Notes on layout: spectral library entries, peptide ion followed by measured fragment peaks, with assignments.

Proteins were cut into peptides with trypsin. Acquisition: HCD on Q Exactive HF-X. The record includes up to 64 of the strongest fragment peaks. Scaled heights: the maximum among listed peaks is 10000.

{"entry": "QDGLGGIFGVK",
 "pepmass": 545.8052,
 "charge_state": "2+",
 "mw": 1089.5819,
 "msms": [[101.0725,1477,"a1"],[104.0543,1267],[120.0824,9858,"imm. F"],[129.1039,3362,"y1-H2O"],[130.0880,2625,"y1-NH3"],[136.0774,1276],[143.1199,1675,"int(GL-CO)"],[147.1145,4282,"y1"],[171.1148,756,"int(GL)"],[173.1306,927],[181.0630,939],[183.1515,2042],[196.1467,1909],[198.0893,1088],[201.1261,994],[202.0846,834],[211.1469,1687],[216.1000,923,"a2"],[224.1423,938],[226.0851,967,"b2-H2O"],[227.0688,1582,"b2-NH3"],[244.0953,1490,"b2"],[246.1835,641,"y2"],[249.1253,1753],[258.1472,1094],[276.1362,854],[277.1198,1833],[283.1057,667,"b3-H2O"],[284.0905,713,"b3-NH3"],[301.1184,1089,"b3"],[302.0872,770],[303.2065,2288,"y3"],[319.1134,1802],[320.1216,875],[348.1234,642],[351.1704,1946],[367.2015,828],[369.1806,1772],[422.2445,1555],[445.7759,1379],[450.2769,2551,"y4"],[454.1962,723,"b5-NH3"],[503.3018,922],[511.2199,873,"b6-NH3"],[523.2961,785],[528.2879,709],[535.3305,707],[536.7997,6924,"precursor-H2O(2+)"],[567.3187,1014],[620.3854,1895,"y6"],[631.3258,768],[633.8864,1624],[644.4200,1399],[664.3774,790],[677.4059,10000,"y7"],[680.4053,1477],[772.4761,775],[793.4963,654],[814.5480,824],[827.4144,1379,"b9-H2O"],[847.5141,2607,"y9"],[868.4327,1266],[890.5482,669],[962.5430,1157,"y10"]]}
Match confidence: 0.99

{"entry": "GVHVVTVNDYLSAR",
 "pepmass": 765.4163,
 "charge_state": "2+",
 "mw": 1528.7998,
 "msms": [[110.0729,1503,"imm. H"],[120.0825,7705],[129.1026,537,"a2"],[147.1149,656],[176.1093,5581],[186.0912,473],[201.1255,629],[203.0692,713],[204.1372,1636],[209.1399,581],[219.1494,555],[221.1313,9404],[231.1157,2454],[237.1371,862],[249.1264,6440],[276.1489,931,"b3-H2O"],[286.1061,835],[294.1596,4302,"b3"],[300.9339,1248],[302.1388,997],[303.1702,580],[304.1169,1975],[314.1857,660],[315.1693,854],[318.1490,1957],[332.1971,1567],[333.1914,475,"y3"],[375.1906,821],[385.1752,1267],[393.2296,2566,"b4"],[403.1878,2040],[433.1771,1288],[451.1874,3987],[486.2216,528],[492.2950,941,"b5"],[498.2537,572],[504.2477,714],[505.2328,511],[522.2608,1630],[532.2499,925],[550.2586,860],[562.2015,817],[609.3491,658,"y5"],[631.7865,522],[651.3000,499],[678.2958,2249],[687.3715,1225,"y12(2+)"],[748.2968,605],[756.3525,492],[838.4203,649,"y7"],[878.4185,4607],[937.4797,817,"y8"],[962.4176,529],[979.4666,10000],[1038.5332,2568,"y9"],[1078.5400,2361],[1080.5135,551],[1137.6022,3755,"y10"],[1193.5653,1852],[1195.5402,536],[1236.6760,1469,"y11"],[1280.5967,4944],[1381.6425,654],[1382.6479,775]]}
Match confidence: 0.99